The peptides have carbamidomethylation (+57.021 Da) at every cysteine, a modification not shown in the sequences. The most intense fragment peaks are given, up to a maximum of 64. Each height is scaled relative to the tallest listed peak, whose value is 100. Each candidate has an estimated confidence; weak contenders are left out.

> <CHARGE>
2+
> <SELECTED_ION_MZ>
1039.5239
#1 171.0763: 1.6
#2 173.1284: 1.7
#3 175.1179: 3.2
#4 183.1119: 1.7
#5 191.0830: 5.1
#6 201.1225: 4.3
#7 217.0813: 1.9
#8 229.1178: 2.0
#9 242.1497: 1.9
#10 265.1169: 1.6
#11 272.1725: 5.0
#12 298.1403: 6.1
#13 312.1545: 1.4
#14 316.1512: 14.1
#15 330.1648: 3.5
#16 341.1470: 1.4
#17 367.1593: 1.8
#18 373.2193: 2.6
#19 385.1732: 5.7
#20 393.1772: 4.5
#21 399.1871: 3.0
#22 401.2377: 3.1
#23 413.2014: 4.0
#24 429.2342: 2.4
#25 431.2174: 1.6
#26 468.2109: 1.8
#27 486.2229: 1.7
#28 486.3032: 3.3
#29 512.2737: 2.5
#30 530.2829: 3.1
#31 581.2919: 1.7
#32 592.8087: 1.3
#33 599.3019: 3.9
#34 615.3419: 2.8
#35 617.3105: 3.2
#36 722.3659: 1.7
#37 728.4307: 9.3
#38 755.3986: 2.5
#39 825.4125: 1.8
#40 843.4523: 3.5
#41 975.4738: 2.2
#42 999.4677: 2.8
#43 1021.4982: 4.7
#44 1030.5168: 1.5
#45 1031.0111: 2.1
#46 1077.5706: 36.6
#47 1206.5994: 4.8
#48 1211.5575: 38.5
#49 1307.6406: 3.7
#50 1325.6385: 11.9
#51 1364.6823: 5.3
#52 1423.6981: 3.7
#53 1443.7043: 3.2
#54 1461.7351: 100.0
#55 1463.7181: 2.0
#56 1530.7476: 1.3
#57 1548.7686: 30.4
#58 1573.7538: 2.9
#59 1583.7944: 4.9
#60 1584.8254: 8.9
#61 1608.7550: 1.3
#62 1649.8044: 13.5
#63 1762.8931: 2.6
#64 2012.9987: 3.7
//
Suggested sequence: VTDLTSPGTEPHDLELTPR
Estimated confidence: 0.99
Could also be: none close
Precursor mass error: +0.2 ppm; Explained intensity: 71%; Cleavages seen: 16 of 18; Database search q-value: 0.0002; Measured neutral mass: 2077.033 Da; Order not shown by the fragments: V1-T2, P11-H12
Peak annotations:
mz,ion
173.1284,a2
175.1179,y1
183.1119,b2-H2O
201.1225,b2
217.0813,internal TD
229.1178,internal DL
272.1725,y2
298.1403,b3-H2O
312.1545,internal TDL-H2O
316.1512,b3
330.1648,internal TDL
373.2193,y3
385.1732,internal PGTE
401.2377,a4
429.2342,b4
486.3032,y4
512.2737,b5-H2O
530.2829,b5
599.3019,b6-H2O
615.3419,y5
617.3105,b6
722.3659,y13-H2O^2
728.4307,y6
825.4125,y15^2
843.4523,y7
1030.5168,p-H2O^2
1031.0111,p-NH3^2
1077.5706,y9
1206.5994,y10
1307.6406,y11
1364.6823,y12
1443.7043,y13-H2O
1461.7351,y13
1463.7181,b14
1530.7476,y14-H2O
1548.7686,y14
1649.8044,y15
1762.8931,y16

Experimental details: Organism of origin: Streptomyces rimosus subsp. rimosus. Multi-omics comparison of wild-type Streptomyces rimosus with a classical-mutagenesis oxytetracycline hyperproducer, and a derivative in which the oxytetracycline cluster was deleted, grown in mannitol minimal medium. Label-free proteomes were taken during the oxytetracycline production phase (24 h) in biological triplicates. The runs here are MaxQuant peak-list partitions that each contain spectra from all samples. Protease used: trypsin. Spectrometer: Q Exactive HF. Processing: isotope clusters collapsed and converted to charge 1; other peaks left as measured.